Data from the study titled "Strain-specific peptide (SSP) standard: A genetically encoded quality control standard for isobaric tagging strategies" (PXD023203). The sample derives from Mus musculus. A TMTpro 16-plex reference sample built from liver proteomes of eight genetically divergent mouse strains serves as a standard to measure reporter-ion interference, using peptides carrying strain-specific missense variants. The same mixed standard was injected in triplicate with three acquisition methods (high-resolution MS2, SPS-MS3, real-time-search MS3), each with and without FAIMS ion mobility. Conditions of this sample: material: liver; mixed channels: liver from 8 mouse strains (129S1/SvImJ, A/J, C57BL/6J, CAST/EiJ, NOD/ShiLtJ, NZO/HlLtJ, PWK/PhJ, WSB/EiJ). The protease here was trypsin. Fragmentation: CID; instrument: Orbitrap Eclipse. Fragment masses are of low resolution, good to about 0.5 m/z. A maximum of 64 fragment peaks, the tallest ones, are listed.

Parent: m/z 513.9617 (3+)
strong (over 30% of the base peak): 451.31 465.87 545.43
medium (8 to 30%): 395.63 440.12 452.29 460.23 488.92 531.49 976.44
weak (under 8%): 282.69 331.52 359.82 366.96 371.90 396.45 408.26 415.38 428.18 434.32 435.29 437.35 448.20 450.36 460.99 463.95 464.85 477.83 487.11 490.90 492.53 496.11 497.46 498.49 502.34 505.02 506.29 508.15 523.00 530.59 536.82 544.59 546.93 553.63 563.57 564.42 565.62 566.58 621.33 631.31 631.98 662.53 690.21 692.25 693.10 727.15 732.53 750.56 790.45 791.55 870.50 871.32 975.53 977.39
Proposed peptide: (+304.21)-EPMQT(+27.99)GIK(+304.21) - 80%; or (+304.21)-EPMQT(+27.99)GLK(+304.21) - 10%
Measured neutral mass: 1538.863 Da
Assigned peaks for the leading candidate: b7++ at 545.43 | y1 at 451.31 | b2 at 531.49 | b6++ at 488.92 | b6 at 976.44 | b4++ at 395.63 | y1 isotope at 452.29 | y5++ at 440.12 | b5++ at 460.23 | y2 at 564.42 | b3 at 662.53 | y4 at 750.56 | b4 at 790.45 | y3 at 621.33 | b6 isotope at 977.39 | precursor-H2O+++ at 508.15 | y4-H2O at 732.53 | b4 isotope at 791.55